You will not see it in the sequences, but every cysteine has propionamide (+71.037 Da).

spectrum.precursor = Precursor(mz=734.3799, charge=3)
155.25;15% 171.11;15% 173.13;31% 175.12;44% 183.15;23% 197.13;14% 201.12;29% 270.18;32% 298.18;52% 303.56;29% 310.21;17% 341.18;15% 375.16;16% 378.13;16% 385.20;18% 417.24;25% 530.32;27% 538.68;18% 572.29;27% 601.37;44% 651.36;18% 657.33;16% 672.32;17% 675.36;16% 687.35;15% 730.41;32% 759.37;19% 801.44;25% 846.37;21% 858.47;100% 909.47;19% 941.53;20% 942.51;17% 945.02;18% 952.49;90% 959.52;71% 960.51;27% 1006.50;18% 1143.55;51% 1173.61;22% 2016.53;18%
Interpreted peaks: 175.12 -> y1, 417.24 -> y3, 530.32 -> y4, 601.37 -> y5, 730.41 -> y6, 801.44 -> y7, 858.47 -> y8, 959.52 -> y9, 1173.61 -> y11, 651.36 -> y12++, 952.49 -> y18++, 298.18 -> b3, 385.20 -> b4, 1143.55 -> b11, 572.29 -> b11++, 171.11 -> a2, 270.18 -> a3, 173.13 -> int. VT-CO, 201.12 -> int. VT
Shortlist: {"[Formyl]-GLVSSDELAKDVTGAEALLER": 0.70}
Measured neutral mass: 2200.118 Da

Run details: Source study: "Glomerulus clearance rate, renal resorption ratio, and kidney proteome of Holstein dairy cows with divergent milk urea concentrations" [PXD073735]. Biological source: Bos taurus. Recorded for this sample: strain: German Holstein; material: kidney cortex and medulla; medium: total mixed ration, 15% crude protein. The proteins underwent trypsin digestion. For these measurements the instrument was Q Exactive HF.